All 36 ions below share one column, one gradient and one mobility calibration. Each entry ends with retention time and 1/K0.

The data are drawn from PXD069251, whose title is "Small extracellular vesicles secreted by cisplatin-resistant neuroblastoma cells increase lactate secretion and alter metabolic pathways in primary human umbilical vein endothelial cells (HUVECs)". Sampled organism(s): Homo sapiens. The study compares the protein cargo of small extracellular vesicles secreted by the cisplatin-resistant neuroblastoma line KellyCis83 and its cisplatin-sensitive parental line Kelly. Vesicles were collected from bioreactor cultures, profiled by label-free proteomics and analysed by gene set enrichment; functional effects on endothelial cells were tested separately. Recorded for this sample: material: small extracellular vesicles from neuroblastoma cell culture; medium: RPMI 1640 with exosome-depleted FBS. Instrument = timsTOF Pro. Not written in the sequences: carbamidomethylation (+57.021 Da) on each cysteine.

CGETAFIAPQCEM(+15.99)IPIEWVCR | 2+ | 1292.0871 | 48.5 min | 1.267
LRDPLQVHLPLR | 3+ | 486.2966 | 31.4 min | 0.833
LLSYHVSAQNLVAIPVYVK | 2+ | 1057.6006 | 43.8 min | 1.251
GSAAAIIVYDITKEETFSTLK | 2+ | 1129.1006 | 50.0 min | 1.350
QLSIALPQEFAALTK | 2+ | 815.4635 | 50.5 min | 1.079
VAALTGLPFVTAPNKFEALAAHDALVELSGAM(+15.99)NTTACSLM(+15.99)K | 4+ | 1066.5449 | 56.2 min | 1.272
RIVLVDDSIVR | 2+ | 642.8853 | 28.5 min | 0.957
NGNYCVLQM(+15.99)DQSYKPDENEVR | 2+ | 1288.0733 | 23.9 min | 1.246
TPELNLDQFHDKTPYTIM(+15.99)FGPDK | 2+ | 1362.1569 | 39.1 min | 1.347
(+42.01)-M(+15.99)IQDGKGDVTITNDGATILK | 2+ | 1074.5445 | 53.6 min | 1.326
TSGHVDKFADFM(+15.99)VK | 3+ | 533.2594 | 20.0 min | 0.822
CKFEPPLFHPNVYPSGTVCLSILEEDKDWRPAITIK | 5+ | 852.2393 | 47.3 min | 1.095
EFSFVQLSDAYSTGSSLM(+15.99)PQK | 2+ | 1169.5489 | 45.0 min | 1.273
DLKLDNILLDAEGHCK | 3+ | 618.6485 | 38.3 min | 0.898
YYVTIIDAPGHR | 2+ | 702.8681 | 27.0 min | 1.043
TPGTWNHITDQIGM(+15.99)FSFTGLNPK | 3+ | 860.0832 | 46.1 min | 0.969
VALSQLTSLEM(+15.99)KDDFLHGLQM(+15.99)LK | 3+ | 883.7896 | 45.4 min | 1.134
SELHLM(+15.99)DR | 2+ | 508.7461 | 11.6 min | 0.849
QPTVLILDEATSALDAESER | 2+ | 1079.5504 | 50.4 min | 1.210
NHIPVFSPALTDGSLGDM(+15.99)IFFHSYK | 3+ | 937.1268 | 46.8 min | 1.205
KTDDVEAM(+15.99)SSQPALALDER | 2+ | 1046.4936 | 22.6 min | 1.175
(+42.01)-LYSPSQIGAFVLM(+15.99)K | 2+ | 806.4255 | 52.3 min | 1.034
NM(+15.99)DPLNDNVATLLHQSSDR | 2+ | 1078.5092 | 34.7 min | 1.188
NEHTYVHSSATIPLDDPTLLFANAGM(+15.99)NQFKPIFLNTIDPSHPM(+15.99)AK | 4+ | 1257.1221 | 50.2 min | 1.324
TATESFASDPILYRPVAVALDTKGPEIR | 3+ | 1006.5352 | 43.7 min | 1.129
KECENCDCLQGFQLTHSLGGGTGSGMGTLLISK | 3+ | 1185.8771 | 41.0 min | 1.112
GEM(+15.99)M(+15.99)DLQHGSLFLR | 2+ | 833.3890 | 26.8 min | 1.080
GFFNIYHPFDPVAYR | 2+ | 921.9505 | 45.6 min | 1.156
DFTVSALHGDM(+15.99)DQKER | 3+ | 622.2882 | 19.1 min | 0.882
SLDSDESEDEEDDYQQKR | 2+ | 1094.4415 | 13.4 min | 1.144
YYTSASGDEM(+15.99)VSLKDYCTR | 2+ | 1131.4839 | 23.3 min | 1.224
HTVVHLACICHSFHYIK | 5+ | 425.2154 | 22.8 min | 0.779
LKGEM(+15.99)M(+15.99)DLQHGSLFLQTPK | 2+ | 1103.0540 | 25.8 min | 1.208
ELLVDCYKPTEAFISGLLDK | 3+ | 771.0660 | 52.6 min | 0.942
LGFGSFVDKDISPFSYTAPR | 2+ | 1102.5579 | 45.7 min | 1.237
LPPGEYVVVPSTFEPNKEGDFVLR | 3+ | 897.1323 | 44.4 min | 0.986